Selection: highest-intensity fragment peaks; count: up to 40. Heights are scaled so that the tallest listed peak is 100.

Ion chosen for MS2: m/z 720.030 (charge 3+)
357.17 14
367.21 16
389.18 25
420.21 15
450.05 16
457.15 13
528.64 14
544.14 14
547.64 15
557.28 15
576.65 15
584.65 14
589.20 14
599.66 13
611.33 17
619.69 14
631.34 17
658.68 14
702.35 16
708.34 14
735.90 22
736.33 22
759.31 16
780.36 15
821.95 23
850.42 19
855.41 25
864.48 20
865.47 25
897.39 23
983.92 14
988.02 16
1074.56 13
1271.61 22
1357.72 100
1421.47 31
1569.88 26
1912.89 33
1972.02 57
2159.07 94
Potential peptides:
- GEDESAVLHGLRPGTEYTVK, probability 90%
Mods: none
Monoisotopic mass: 2157.0702 Da
Matched intensity: 30%
Bonds covered: 6 of 19
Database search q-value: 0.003
Peak identities: y13++ = 735.90, y7-NH3 = 780.36, y16++ = 864.48, y12 = 1357.72, y14 = 1569.88, b18 = 1912.89, y18 = 1972.02

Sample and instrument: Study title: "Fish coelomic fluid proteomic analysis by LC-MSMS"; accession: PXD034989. The protease used was trypsin. The measurements were made on timsTOF Pro.